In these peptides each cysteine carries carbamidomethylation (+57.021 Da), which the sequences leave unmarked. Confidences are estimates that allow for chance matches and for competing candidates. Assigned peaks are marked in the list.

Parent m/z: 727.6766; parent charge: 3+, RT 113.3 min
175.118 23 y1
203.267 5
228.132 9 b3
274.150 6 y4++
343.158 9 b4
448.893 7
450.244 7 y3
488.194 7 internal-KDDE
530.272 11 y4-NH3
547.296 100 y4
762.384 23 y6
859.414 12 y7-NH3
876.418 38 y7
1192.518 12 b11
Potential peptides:
* GGLDFTKDDENINSQPFQR (probable, 90%)
Modified residues: none
Molecular formula: C93H141N27O34
Mass error: -2.5 ppm
Matched intensity: 96%
Bond coverage: 8 of 18
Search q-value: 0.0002
Neutral mass: 2180.008 Da

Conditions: The sample: organism: Synechococcus sp; material: cells; medium: Aquil synthetic seawater. For digestion, trypsin was used. Instrument for these spectra: Q Exactive.